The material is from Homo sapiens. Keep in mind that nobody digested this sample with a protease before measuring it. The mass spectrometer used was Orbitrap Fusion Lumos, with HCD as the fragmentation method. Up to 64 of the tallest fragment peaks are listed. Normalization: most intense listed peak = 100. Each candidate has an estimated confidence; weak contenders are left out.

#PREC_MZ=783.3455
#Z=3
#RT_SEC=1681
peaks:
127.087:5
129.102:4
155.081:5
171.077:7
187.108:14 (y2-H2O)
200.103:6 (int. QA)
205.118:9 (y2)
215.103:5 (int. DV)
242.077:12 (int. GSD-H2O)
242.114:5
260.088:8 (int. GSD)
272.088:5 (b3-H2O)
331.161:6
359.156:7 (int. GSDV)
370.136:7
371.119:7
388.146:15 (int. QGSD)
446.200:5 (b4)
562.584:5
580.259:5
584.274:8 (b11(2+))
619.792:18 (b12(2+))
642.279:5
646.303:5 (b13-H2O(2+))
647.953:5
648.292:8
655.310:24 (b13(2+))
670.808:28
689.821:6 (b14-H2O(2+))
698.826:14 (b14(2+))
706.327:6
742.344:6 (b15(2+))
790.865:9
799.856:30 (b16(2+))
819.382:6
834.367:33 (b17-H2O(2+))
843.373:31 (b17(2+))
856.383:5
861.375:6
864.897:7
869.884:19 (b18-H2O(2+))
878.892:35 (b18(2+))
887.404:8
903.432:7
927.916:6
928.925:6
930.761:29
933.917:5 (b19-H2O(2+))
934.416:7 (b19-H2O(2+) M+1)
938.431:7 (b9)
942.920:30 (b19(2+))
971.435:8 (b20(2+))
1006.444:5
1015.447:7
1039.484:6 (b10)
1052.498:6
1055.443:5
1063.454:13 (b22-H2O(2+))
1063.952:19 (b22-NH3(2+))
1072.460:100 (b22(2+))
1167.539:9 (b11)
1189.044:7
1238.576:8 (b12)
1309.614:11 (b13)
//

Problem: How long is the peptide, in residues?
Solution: The peptide has 24 residues.

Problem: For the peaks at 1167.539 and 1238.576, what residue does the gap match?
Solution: The gap amounts to 71.037; the matching residue is alanine (A) at residue mass 71.037.

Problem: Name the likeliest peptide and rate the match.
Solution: SSDRKGGSYTQAASSDSAQGSDVS 0.99

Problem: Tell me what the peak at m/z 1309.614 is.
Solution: The ion b13 gives the peak at m/z 1309.614; it corresponds to the first 13 residues (SSDRKGGSYTQAA), charge 1+.

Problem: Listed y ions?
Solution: y2.

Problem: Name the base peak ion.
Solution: The ion observed at m/z 1072.460 is b22(2+). It represents the first 22 residues (SSDRKGGSYTQAASSDSAQGSD), charge 2+.

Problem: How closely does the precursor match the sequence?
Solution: We calculate m/z 783.3459, so the error is -0.6 ppm.